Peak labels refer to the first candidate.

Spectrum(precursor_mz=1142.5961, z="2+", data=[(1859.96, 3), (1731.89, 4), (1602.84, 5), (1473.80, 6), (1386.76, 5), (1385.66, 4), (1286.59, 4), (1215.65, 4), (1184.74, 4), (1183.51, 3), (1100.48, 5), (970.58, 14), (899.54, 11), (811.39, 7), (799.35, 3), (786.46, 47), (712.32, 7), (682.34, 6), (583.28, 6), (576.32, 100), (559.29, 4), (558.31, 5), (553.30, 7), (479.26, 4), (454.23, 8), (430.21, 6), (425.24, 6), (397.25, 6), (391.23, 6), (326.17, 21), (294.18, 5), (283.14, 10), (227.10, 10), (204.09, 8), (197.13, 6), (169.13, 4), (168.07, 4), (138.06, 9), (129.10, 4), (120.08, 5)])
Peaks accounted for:
120.08,F immonium
129.10,y1-H2O+
169.13,a2+
197.13,b2+
227.10,int(PE)
283.14,int(PGQ)
294.18,y2+
326.17,b3+
397.25,a4+
425.24,b4+
430.21,int(PGQF)
454.23,int(PEVQ)
479.26,y4+
553.30,b5+
559.29,y5-NH3+
576.32,y5+
583.28,int(PEVQE)
682.34,b6+
712.32,int(PEVQEE)
786.46,y7+
811.39,b7+
899.54,y8+
970.58,y9+
1100.48,b10+
1183.51,b11-H2O+
1385.66,b13+
1386.76,y13+
1473.80,y14+
1602.84,y15+
1731.89,y16+
1859.96,y17+
Peptide matches:
- VPEVQEESSDTIALPIPGQFK | 0.99
Formula: C102H162N24O35
Monoisotopic mass: 2283.1634 Da
Precursor error: +6.2 ppm
Matched intensity: 88%
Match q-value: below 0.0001
Observed mass: 2283.178 Da
Stretches of unproven order: V1-P2, S9-D10, T11-I12, P15-I16, G18-Q19, F20-K21

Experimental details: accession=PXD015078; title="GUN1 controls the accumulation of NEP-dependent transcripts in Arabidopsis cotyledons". Organism: Arabidopsis thaliana. The sample: strain: Col-0; genotype: wild type; material: seedlings (cotyledons); treatment: none (no lincomycin); time: 6 days after sowing; extract: soluble protein fraction. Enzyme used for proteolysis: trypsin. Data acquired on Q Exactive.